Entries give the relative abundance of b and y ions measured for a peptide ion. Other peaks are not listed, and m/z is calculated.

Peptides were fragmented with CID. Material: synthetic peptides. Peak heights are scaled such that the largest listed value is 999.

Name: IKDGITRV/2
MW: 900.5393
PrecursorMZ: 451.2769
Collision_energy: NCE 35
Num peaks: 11
242.186 150 b2+
357.213 80 b3+
375.235 80 y3+
392.737 80 b7++
394.735 390 y7++
414.235 10 b4+
488.319 30 y4+
527.319 20 b5+
545.341 200 y5+
660.367 999 y6+
788.462 20 y7+

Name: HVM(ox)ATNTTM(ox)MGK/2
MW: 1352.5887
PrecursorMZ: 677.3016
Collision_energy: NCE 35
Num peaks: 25
204.134 20 y2+
237.135 380 b2+
335.175 40 y3+
384.170 50 b3+
455.207 60 b4+
482.210 60 y4+
510.218 20 b9++
556.255 60 b5+
559.238 40 y10++
575.738 50 b10++
583.258 60 y5+
604.249 60 b11++
608.772 150 y11++
670.298 100 b6+
684.305 30 y6+
771.345 50 b7+
798.348 100 y7+
872.393 70 b8+
899.396 170 y8+
970.433 390 y9+
1019.428 70 b9+
1117.469 999 y10+
1150.469 130 b10+
1207.490 80 b11+
1216.537 120 y11+

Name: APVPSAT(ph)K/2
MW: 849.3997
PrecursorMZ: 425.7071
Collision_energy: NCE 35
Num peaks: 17
147.113 20 y1+
169.097 260 b2+
243.602 200 y4++
268.166 470 b3+
292.128 190 y5++
328.127 60 y2+
341.662 360 y6++
365.218 30 b4+
390.189 310 y7++
399.164 40 y3+
452.250 20 b5+
486.196 100 y4+
523.287 70 b6+
583.249 999 y5+
682.317 170 y6+
704.302 20 b7+
779.370 10 y7+

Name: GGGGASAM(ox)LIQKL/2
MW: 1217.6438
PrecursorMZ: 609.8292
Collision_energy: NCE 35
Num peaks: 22
229.093 50 b4+
260.197 380 y2+
300.130 100 b5+
387.162 60 b6+
388.255 260 y3+
416.752 20 y7++
458.199 20 b7+
460.268 70 y8++
495.786 150 y9++
501.340 190 y4+
524.297 80 y10++
544.282 999 b12++
552.808 60 y11++
581.318 420 y12++
718.319 200 b9+
761.459 160 y6+
831.403 589 b10+
832.496 519 y7+
919.528 280 y8+
959.461 829 b11+
990.565 90 y9+
1087.556 40 b12+

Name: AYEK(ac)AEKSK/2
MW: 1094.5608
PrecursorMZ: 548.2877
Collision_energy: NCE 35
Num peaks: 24
234.145 300 y2+
235.108 350 b2+
246.145 10 y4++
267.632 10 b4++
281.663 130 y5++
303.150 30 b5++
362.240 480 y3+
364.150 80 b3+
366.716 80 y6++
367.671 10 b6++
431.237 519 y7++
431.719 160 b7++
475.235 130 b8++
491.282 509 y4+
512.769 629 y8++
534.256 470 b4+
562.320 609 y5+
605.293 200 b5+
732.425 759 y6+
734.336 539 b6+
861.468 999 y7+
862.430 549 b7+
949.463 440 b8+
1024.531 20 y8+

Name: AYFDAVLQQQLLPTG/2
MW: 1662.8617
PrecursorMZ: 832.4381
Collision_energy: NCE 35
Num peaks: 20
274.140 390 y3+
382.176 20 b3+
387.224 90 y4+
497.203 20 b4+
500.308 20 y5+
568.240 50 b5+
628.366 40 y6+
667.309 340 b6+
756.425 150 y7+
780.393 160 b7+
884.484 160 y8+
908.451 130 b8+
997.568 470 y9+
1036.510 80 b9+
1096.636 50 y10+
1164.568 40 b10+
1167.673 20 y11+
1277.652 160 b11+
1282.700 40 y12+
1390.737 999 b12+

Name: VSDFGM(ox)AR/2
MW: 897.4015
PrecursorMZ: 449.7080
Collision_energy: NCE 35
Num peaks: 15
175.119 60 y1+
187.108 330 b2+
225.610 30 y4++
246.156 70 y2+
299.144 20 y5++
302.135 230 b3+
356.658 160 y6++
393.191 140 y3+
400.174 330 y7++
506.225 60 b5+
597.281 440 y5+
653.260 40 b6+
712.308 999 y6+
724.297 20 b7+
799.340 280 y7+

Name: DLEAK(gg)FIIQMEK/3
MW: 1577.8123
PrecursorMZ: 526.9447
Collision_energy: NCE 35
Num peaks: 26
229.118 130 b2+
268.131 10 y4++
276.155 20 y2+
324.673 60 y5++
336.172 20 b5++
358.161 80 b3+
381.215 90 y6++
407.196 60 y3+
409.706 50 b6++
429.198 60 b4+
454.749 100 y7++
466.248 230 b7++
535.254 110 y4+
575.818 80 y8++
586.819 40 b9++
611.337 280 y9++
648.339 370 y5+
652.339 50 b10++
671.336 50 b5+
675.858 999 y10++
716.861 30 b11++
732.400 20 y11++
761.423 80 y6+
818.404 80 b6+
908.491 20 y7+
931.488 60 b7+

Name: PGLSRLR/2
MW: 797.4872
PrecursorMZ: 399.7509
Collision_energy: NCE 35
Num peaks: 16
155.081 315 b2+
175.119 999 y1+
256.153 68 b5++
266.172 96 y4++
268.166 260 b3+
288.203 178 y2+
312.695 123 b6++
322.714 246 y5++
351.224 534 y6++
355.198 150 b4+
444.304 41 y3+
511.299 383 b5+
531.336 233 y4+
624.383 383 b6+
644.420 82 y5+
701.442 397 y6+

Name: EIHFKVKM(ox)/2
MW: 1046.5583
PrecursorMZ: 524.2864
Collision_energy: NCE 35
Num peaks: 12
166.053 100 y1+
294.148 80 y2+
380.193 130 b3+
393.217 60 y3+
403.223 999 y6++
441.763 140 b7++
459.765 300 y7++
655.356 30 b5+
668.380 310 y5+
754.425 80 b6+
805.439 90 y6+
882.520 150 b7+

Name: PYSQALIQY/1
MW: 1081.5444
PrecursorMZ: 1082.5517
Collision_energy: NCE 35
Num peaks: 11
348.155 90 b3+
423.224 10 y3+
476.214 230 b4+
536.308 20 y4+
547.251 240 b5+
607.345 30 y5+
660.335 989 b6+
735.404 20 y6+
773.419 999 b7+
822.436 40 y7+
901.478 659 b8+

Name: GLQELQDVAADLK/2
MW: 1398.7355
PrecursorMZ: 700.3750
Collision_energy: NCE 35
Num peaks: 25
260.197 190 y2+
299.171 90 b3+
366.200 10 y7++
375.224 290 y3+
428.214 170 b4+
446.261 380 y4+
486.772 10 y9++
517.298 579 y5+
541.298 519 b5+
551.293 90 y10++
615.322 769 y11++
616.366 170 y6+
669.357 260 b6+
671.864 40 y12++
731.393 559 y7+
784.384 110 b7+
859.452 999 y8+
883.452 390 b8+
954.489 350 b9+
972.536 370 y9+
1025.526 320 b10+
1101.579 410 y10+
1140.553 220 b11+
1229.637 30 y11+
1253.637 180 b12+